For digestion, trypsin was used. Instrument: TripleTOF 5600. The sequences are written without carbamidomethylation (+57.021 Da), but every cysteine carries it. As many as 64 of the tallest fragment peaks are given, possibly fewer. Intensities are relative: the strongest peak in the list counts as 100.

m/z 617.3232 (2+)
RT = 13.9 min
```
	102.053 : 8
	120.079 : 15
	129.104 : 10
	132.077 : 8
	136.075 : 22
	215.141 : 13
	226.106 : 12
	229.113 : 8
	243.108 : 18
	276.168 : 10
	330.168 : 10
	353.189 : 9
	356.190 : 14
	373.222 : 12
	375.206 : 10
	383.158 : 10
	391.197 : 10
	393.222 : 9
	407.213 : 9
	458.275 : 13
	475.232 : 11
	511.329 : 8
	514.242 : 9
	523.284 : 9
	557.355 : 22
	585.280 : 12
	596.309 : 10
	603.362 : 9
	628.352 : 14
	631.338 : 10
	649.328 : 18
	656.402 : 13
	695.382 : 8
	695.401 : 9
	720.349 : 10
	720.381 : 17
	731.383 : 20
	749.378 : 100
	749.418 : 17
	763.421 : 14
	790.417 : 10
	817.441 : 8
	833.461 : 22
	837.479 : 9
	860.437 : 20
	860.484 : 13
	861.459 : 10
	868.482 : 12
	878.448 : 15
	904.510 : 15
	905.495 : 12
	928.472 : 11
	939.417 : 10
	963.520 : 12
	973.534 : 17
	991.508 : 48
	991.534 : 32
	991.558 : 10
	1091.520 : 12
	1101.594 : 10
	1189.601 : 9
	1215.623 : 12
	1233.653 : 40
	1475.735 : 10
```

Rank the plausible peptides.
- NQSALAELMTR [high, 99%]

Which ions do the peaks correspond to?
* 243.108 = b2
* 276.168 = y2
* 407.213 = y3
* 631.338 = y5-H2O
* 649.328 = y5
* 720.381 = y6
* 833.461 = y7
* 904.510 = y8
* 973.534 = y9-H2O
* 991.534 = y9
* 1101.594 = y10-H2O